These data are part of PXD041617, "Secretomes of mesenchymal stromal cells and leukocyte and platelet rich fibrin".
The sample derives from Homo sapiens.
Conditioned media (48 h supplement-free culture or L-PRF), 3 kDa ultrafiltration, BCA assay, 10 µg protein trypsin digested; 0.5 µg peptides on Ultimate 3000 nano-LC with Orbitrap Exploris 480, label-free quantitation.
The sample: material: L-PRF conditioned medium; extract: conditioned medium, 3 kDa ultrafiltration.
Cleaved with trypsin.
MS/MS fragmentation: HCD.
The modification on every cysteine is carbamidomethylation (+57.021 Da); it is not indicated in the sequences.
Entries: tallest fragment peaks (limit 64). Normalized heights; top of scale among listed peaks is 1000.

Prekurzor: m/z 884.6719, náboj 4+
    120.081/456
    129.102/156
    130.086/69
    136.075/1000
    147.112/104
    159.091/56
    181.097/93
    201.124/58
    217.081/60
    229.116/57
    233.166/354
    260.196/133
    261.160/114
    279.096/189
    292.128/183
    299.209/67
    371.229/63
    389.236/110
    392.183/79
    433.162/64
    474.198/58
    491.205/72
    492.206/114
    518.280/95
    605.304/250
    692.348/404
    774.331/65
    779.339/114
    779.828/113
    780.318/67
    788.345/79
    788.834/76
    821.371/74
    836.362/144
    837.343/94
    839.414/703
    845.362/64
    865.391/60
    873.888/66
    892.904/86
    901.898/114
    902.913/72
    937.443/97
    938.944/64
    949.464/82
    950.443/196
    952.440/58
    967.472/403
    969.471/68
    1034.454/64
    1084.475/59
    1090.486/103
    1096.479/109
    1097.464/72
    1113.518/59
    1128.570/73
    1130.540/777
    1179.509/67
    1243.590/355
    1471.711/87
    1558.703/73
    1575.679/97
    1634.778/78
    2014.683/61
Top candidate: IFDDFGTHYFTSGSLGGVYDLLYQFSSEELK - 99%
Modifications: none; Mass error: +2.2 ppm; Share of listed intensity explained: 74%; Cleavages seen: 17 of 30; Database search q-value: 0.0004; Protein: Complement component C6 (C6, P13671); Position in protein: 357-387; Taxon: Homo sapiens
Peak annotations: 120.081 is immonium F, 129.102 is y1-H2O+, 130.086 is y1-NH3+, 136.075 is immonium Y, 147.112 is y1+, 201.124 is int. SL, 217.081 is int. SE, 229.116 is int. DL, 233.166 is a2+, 260.196 is y2+, 261.160 is b2+, 279.096 is int. YD, 292.128 is int. YQ, 371.229 is y3-H2O+, 389.236 is y3+, 392.183 is int. YDL, 491.205 is b4+, 518.280 is y4+, 605.304 is y5+, 692.348 is y6+, 779.339 is b14-H2O++, 788.345 is b14++, 839.414 is y7+, 892.904 is b17-H2O++, 901.898 is b17++, 949.464 is y8-H2O+, 950.443 is y8-NH3+, 967.472 is y8+, 1090.486 is b20++, 1096.479 is b9+, 1113.518 is y9-NH3+, 1130.540 is y9+, 1471.711 is y12+, 1575.679 is b14+, 1634.778 is y13+